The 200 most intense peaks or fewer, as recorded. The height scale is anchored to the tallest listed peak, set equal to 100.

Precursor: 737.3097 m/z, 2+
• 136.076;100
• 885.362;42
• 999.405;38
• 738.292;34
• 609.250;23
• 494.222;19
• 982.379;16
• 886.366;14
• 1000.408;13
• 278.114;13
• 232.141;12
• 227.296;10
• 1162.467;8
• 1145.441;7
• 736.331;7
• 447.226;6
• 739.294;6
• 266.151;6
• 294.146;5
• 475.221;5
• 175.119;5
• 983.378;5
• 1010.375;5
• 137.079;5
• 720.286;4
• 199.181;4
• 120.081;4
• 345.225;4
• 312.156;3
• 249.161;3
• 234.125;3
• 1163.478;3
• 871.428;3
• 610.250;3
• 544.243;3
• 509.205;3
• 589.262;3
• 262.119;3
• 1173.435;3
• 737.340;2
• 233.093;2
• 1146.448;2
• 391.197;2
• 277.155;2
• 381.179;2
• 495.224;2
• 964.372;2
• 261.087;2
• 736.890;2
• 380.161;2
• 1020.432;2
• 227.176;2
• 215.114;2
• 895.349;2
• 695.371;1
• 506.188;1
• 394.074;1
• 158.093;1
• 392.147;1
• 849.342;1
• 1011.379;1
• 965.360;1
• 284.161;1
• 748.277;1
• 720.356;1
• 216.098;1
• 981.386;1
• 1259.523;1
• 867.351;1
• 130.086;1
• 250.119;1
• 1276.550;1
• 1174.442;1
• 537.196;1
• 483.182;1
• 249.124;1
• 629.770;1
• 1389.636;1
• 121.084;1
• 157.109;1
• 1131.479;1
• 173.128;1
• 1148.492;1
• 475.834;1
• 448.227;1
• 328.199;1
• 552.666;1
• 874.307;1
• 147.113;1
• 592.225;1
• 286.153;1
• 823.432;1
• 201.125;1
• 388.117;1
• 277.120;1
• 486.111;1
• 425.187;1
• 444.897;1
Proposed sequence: [-17.0265]-QSLYNFEDC[+45.9877]LGR (prob. 0.99)
Mods: cyclisation to pyroglutamate on the N-terminus and methylthio (MMTS) blocking on C9
Monoisotopic mass: 1472.6064 Da
Precursor neutral mass: 1472.605 Da
Residues the ladder does not order: Q1-L3, F6-E7
Fragment assignments:
120.081 imm(F)
121.084 imm(F) 13C
136.076 imm(Y)
137.079 imm(Y) 13C
157.109 y1-H2O
158.093 y1-NH3
173.128 int SL-CO
175.119 y1
201.125 int SL
215.114 y2-NH3
232.141 y2
234.125 int NF-CO
249.124 int FE-CO
249.161 int LY-CO
250.119 int YN-CO
262.119 int NF
277.120 int FE
277.155 int LY
278.114 int YN
284.161 a3
294.146 b3-H2O
312.156 b3
328.199 y3-NH3
345.225 y3
391.197 int LYN
392.147 int FED
394.074 int EDC[+45.9877]
447.226 a4
448.227 a4 13C
475.221 b4
494.222 y4
495.224 y4 13C
506.188 int NFED
589.262 b5
592.225 y5-NH3
609.250 y5
610.250 y5 13C
629.770 y10-NH3++
720.286 y6-H2O
867.351 y7-H2O
885.362 y7
886.366 y7 13C
981.386 y8-H2O
982.379 y8-NH3
983.378 y8-NH3 13C
999.405 y8
1000.408 y8 13C
1145.441 y9-NH3
1146.448 y9-NH3 13C
1162.467 y9
1163.478 y9 13C

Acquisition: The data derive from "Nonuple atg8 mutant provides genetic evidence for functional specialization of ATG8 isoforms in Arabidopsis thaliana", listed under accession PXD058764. The sample under study is from Arabidopsis thaliana. Sample details: strain: Col-0; material: seedlings, 7-day-old; extract: streptavidin pull-down of biotinylated proteins, on-bead trypsin digest. Proteolysis was carried out with trypsin. Peptides were fragmented with HCD and the spectra were recorded on Orbitrap Exploris 480.